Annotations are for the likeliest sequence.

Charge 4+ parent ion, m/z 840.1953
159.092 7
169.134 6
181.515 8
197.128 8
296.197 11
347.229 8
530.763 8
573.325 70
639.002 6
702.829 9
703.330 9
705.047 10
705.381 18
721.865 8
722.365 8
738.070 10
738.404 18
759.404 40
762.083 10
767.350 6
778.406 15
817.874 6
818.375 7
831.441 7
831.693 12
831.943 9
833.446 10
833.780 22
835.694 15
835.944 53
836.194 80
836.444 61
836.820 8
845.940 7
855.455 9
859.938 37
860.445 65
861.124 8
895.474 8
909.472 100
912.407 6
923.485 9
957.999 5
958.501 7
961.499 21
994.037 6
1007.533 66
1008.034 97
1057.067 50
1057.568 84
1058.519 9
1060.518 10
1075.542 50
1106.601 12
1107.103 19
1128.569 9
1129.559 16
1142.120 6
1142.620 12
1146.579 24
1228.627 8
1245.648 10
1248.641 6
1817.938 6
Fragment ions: 347.229 (y3 +TVK), 573.325 (y5 +PE), 759.404 (y6 +W), 860.445 (y7 +T), 961.499 (y8 +T), 1075.542 (y9 +N), 1146.579 (y10 +A), 1245.648 (y11 +V), 1248.641 (b12), 721.865 (b14²⁺ +HG), 778.406 (b15²⁺ +L), 859.938 (b16²⁺ +Y), 1817.938 (b17 +V), 909.472 (b17²⁺), 957.999 (b18²⁺ +P), 639.002 (b18³⁺), 1007.533 (b19²⁺ +V), 1057.067 (b20²⁺ +V), 705.047 (b20³⁺), 1106.601 (b21²⁺ +V), 738.070 (b21³⁺), 1142.120 (b22²⁺ +A), 833.446 (b24³⁺ +NT), 1058.519 (y9-NH3), 1128.569 (y10-H2O), 1129.559 (y10-NH3), 1228.627 (y11-NH3), 835.694 (prec-H2O⁴⁺), 835.944 (prec-NH3⁴⁺), 169.134 (internal VP-CO), 197.128 (internal VP), 296.197 (internal VPV), 159.092 (imm. W), 705.381 (b20³⁺+i), 722.365 (b14²⁺+i), 738.404 (b21³⁺+i), 833.780 (b24³⁺+i), 836.194 (prec-NH3⁴⁺+i), 836.444 (prec-NH3⁴⁺+2i), 958.501 (b18²⁺+i), 1008.034 (b19²⁺+i), 1057.568 (b20²⁺+i), 1107.103 (b21²⁺+i), 1142.620 (b22²⁺+i)
Sequence: GGDPLHSLLNIMHGLYVPVVVANTTWPETVK
Match probability: 99%
Mods: none; Error: -2.1 ppm; Share of listed intensity explained: 88%; Residues whose order the peaks leave open: G1-M12, H13-G14, P27-E28, T29-K31

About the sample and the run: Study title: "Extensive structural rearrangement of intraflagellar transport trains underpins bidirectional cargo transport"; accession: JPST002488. The biological source of the sample is Chlamydomonas reinhardtii. Recorded for this sample: strain: CC-4422 (dhc1b-3, mt+); genotype: dhc1b-3 temperature-sensitive dynein-2 heavy chain mutant; material: cilia; treatment: 34 °C for 10 hours, in situ DSSO cross-linking; medium: Tris-acetate-phosphate (TAP); extract: DSSO cross-linked peptides, size exclusion chromatography fraction; fraction: SEC B2. The protease here was trypsin. Source instrument: Orbitrap Eclipse.